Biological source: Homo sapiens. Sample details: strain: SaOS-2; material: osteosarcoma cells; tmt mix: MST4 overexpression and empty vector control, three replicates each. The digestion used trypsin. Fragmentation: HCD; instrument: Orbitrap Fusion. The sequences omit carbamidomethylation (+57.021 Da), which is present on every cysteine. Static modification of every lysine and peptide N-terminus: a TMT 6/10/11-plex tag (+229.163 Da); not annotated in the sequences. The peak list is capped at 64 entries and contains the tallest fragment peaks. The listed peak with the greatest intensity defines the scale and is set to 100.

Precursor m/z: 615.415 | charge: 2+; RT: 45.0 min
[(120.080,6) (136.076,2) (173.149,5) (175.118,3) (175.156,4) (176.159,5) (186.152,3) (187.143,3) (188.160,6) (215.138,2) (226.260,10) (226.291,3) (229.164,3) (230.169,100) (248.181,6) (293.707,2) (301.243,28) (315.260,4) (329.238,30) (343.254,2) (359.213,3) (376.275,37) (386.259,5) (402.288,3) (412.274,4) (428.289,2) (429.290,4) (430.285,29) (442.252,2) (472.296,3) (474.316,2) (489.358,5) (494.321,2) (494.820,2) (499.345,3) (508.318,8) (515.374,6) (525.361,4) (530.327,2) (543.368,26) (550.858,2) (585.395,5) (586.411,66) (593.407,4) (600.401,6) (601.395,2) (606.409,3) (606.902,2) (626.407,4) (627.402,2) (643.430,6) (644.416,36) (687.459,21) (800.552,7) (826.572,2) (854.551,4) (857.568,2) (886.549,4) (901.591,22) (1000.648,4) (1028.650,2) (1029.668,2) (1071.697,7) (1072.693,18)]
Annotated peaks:
- 376.28: y1 +K
- 489.36: y2 +L
- 586.41: y3 +P
- 687.46: y4 +T
- 901.59: y6 +TL
- 329.24: b1 +V
- 430.29: b2 +T
- 543.37: b3 +L
- 644.42: b4 +T
- 854.55: b6 +PL
- 412.27: b2-H2O
- 525.36: b3-H2O
- 626.41: b4-H2O
- 301.24: a1
- 402.29: a2
- 515.37: a3
- 606.41: precursor-H2O++
- 606.90: precursor-NH3++
- 187.14: TL-CO internal
- 215.14: TL internal
- 230.17: cleaved tag
First choice: VTLTPLK, 0.99
Chemical formula: C52[13C]8H106N10[15N]2O14; Monoisotopic mass: 1228.8161 Da; Share of listed intensity explained: 71%; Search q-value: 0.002; Source protein: Histone-lysine N-methyltransferase 2A (KMT2A, Q03164); Protein positions: 2522-2528; Species: Homo sapiens; Order not shown by the fragments: none